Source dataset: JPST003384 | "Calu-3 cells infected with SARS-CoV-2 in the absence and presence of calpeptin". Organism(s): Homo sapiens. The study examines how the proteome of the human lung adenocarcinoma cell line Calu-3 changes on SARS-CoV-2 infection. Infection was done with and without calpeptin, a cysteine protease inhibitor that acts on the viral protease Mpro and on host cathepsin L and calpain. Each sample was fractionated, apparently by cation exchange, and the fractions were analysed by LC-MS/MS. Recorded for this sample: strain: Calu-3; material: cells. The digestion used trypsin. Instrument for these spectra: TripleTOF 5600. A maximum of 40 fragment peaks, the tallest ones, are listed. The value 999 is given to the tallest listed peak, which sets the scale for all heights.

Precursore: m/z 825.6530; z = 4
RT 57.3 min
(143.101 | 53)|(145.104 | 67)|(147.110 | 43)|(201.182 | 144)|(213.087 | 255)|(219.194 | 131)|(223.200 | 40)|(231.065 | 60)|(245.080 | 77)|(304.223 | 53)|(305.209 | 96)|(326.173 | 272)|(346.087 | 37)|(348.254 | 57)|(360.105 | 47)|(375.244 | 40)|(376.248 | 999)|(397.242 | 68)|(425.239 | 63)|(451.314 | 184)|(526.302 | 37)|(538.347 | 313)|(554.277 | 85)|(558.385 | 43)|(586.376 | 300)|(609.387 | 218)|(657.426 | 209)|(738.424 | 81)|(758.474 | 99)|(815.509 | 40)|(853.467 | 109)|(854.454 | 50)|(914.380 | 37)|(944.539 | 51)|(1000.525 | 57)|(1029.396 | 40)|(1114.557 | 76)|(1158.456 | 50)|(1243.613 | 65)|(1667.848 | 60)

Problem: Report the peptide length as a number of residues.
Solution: 25 amino acid residues.

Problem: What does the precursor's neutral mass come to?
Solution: Result 3298.583 Da; calc: (m/z − 1.00728) × 4.

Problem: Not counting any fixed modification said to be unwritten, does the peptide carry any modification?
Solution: Yes. To report: an iTRAQ 8-plex tag on the N-terminus and an iTRAQ 8-plex tag on K25.

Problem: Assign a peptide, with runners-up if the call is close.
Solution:
1. [iTRAQ8plex]-APLATGEDDDDEVPDLVENFDEASK[iTRAQ8plex] (confidence 99%)

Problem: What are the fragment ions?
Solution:
int(PD)	213.087
int(EVP)	326.173
int(DDD)	346.087
a1	348.254
int(EDD)	360.105
b1	376.248
int(VPDL)	425.239
y1	451.314
y2	538.347
a3	558.385
b3	586.376
y3	609.387
b4	657.426
y4	738.424
b5	758.474
b6	815.509
y5	853.467
b7	944.539
y6	1000.525
y7	1114.557
y8	1243.613
y12	1667.848

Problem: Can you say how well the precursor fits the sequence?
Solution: The calculated m/z comes out at 825.6529, for an error of +0.1 ppm.

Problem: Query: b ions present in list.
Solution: b1, b3, b4, b5, b6 and b7.